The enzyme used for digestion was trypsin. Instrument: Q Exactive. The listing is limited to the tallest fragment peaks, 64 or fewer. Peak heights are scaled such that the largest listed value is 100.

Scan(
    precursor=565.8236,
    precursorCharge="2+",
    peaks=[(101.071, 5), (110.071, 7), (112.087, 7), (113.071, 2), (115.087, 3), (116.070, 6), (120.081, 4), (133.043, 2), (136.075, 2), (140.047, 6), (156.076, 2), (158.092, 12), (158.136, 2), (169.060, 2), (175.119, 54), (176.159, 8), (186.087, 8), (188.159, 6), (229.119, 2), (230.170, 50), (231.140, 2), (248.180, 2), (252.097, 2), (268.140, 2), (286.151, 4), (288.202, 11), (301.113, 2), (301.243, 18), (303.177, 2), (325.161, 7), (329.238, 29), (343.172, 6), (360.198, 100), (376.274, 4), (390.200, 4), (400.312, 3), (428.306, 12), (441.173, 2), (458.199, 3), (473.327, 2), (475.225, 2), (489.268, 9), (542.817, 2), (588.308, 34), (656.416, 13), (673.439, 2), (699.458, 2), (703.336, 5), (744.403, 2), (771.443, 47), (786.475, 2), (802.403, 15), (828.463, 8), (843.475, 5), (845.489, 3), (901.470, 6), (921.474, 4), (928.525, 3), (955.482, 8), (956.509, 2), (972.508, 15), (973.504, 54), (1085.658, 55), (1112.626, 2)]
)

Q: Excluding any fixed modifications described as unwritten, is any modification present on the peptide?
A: Yes, list a TMT 6/10/11-plex tag on the N-terminus.

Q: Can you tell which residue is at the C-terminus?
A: R, that is, arginine.

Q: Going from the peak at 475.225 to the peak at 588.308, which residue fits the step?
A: The gap amounts to 113.083; the matching residue is leucine or isoleucine (L/I) at residue mass 113.084.

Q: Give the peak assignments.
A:
| m/z | ion |
|---|---|
| 175.12 | y1 |
| 303.18 | y2 |
| 360.20 | y3 |
| 475.23 | y4 |
| 588.31 | y5 |
| 703.34 | y6 |
| 802.40 | y7 |
| 329.24 | b1 |
| 428.31 | b2 |
| 656.42 | b4 |
| 771.44 | b5 |
| 828.46 | b6 |
| 158.09 | y1-NH3 |
| 286.15 | y2-NH3 |
| 343.17 | y3-NH3 |
| 458.20 | y4-NH3 |
| 301.24 | a1 |
| 400.31 | a2 |
| 186.09 | GQ internal |
| 229.12 | DL internal |
| 301.11 | DGQ internal |
| 101.07 | Imm-Q |
| 112.09 | Imm-R-NH3 |
| 230.17 | whole tag |

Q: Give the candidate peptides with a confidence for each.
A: [TMT6plex]-VVDLDGQR
ID confidence: 0.99
Runners-up: nothing close

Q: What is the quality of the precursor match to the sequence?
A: Theoretical m/z 565.8220; mass error +2.8 ppm.

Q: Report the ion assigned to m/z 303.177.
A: m/z 303.177 is labelled y2, which refers to the last 2 residues (QR), charge 1+.

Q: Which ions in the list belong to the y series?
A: y1, y2, y3, y4, y5, y6 and y7.

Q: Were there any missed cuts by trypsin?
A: No missed sites.